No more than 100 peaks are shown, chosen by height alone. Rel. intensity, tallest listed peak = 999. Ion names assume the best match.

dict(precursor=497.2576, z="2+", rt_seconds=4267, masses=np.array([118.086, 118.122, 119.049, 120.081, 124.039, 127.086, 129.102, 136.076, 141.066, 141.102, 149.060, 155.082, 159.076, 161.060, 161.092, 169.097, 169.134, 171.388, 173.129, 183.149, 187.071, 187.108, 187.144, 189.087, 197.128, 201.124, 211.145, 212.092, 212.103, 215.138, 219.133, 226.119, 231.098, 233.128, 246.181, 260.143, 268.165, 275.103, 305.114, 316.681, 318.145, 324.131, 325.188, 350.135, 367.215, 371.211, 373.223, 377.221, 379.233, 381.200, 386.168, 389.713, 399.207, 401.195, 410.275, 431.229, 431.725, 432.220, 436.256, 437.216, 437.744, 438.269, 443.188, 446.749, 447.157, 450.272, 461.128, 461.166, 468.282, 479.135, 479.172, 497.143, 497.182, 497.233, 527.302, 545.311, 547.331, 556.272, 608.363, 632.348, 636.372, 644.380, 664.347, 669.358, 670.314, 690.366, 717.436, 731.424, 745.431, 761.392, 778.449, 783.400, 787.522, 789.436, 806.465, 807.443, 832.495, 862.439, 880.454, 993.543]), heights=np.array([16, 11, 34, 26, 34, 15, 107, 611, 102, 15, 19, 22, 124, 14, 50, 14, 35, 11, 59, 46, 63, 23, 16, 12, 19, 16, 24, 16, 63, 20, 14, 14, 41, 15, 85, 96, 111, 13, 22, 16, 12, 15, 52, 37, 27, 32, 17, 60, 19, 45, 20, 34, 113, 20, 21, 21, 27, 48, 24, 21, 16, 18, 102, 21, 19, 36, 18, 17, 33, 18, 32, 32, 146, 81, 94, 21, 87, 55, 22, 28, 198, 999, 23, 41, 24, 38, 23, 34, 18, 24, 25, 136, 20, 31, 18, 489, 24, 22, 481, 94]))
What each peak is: 118.086 (y1) | 246.181 (y2) | 377.221 (y3) | 547.331 (y5) | 644.380 (y6) | 807.443 (y7) | 187.071 (b2) | 350.135 (b3) | 159.076 (a2) | 127.086 (int. PG-CO) | 155.082 (int. PG) | 260.143 (int. MK) | 268.165 (int. PGL) | 318.145 (int. YPG) | 399.207 (int. PGLM) | 431.229 (int. YPGL) | 527.302 (int. PGLMK) | 136.076 (immonium Y)
Call: GEYPGLMKV
P(correct): 99%
Modifications: none | Mass error: +0.5 ppm | Intensity explained: 48% | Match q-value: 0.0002 | Protein match: Peroxisomal sarcosine oxidase (PIPOX, Q9P0Z9) | Precursor neutral mass: 992.501 Da | Order not fixed by the main ion series: G1-E2, G5-L6
Likely interfering peptide: LPNLLGHET, 2+, precursor 497.27. Ions: 211.145 (b2) | 325.188 (b3) | 386.168 (y3) | 438.269 (b4) | 443.188 (y4) | 556.272 (y5) | 669.358 (y6) | 745.431 (b7) | 783.400 (y7) | 880.454 (y8)

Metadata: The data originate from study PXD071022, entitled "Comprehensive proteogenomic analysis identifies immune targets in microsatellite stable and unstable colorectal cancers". The sample was prepared from Homo sapiens. Experimental condition: material: primary tumor tissue (large intestine); clinical group: mucinous adenocarcinoma; extract: HLA class I peptides (W6/32 immunoprecipitation). Was there a digestion step? No, the peptides were measured without protease treatment. The data come from Orbitrap Ascend.